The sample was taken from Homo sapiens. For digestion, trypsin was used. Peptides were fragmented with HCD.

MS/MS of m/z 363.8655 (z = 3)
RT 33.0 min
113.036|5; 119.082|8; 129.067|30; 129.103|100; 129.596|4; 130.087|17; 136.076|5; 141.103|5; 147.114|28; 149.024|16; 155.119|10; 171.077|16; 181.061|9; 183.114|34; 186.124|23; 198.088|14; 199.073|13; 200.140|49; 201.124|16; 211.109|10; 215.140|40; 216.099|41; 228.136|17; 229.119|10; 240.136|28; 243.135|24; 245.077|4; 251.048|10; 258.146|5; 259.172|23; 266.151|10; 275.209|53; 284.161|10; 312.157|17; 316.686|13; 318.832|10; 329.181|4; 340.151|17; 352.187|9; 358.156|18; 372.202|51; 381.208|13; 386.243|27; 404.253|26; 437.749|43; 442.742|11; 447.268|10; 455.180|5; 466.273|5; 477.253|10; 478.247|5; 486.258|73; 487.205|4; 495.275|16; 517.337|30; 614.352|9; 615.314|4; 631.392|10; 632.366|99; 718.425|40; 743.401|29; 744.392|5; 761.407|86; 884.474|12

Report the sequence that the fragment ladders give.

Neutral precursor mass: 1088.575 Da, from m/z 363.8655 at charge 3+.

y series read C-terminus first; origin at water plus a proton (19.018):
y1 147.114: +128.096 = K
y2 275.209: +128.095 = K
y3 404.253: +129.044 = E
y4 517.337: +113.084 = L/I
y5 632.366: +115.029 = maybe D
y6 761.407: +129.041 = E
Remaining mass between the last y ion and MH+: 328.17 = an unassigned stretch

Beginning at a proton (1.007), read the b ions from the N-terminus:
b2 216.099: +215.092 = a gap that fits N + T, or Q + S (order open)
b3 329.181: +113.082 = L/I

That gives <gap 215.092>LE<gap 115.029>LEKK; these steps do not settle the rest. L = Leu or Ile.

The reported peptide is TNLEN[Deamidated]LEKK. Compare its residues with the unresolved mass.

- TN: calculated 215.091, observed 215.092
- N[Deamidated]: calculated 115.027, observed 115.029
Total: 1088.571 Da calculated, 1088.575 Da from the precursor.

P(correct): 99%
Peaks accounted for: y1 +K (147.114), y2 +K (275.209), y3 +E (404.253), y4 +L (517.337), y4++ (259.172), y5 +N[Deamidated] (632.366), y5++ (316.686), y6 +E (761.407), y6++ (381.208), y7++ +L (437.749), b2 +TN (216.099), b3 +L (329.181), y1-H2O (129.103), y1-NH3 (130.087), y2-NH3++ (129.596), y3-H2O (386.243), y5-H2O (614.352), y6-H2O (743.401), y6-H2O++ (372.202), y8-NH3++ (486.258), b2-H2O (198.088), b2-NH3 (199.073), b3-NH3 (312.157), int(NL-CO) (200.140), int(N[Deamidated]L-CO) (201.124), int(LE-CO) (215.140), int(NL) (228.136), int(N[Deamidated]L) (229.119), int(EK-H2O) (240.136), int(LE) (243.135), int(EN[Deamidated]) (245.077), int(EK) (258.146), int(EN[Deamidated]LE) (487.205)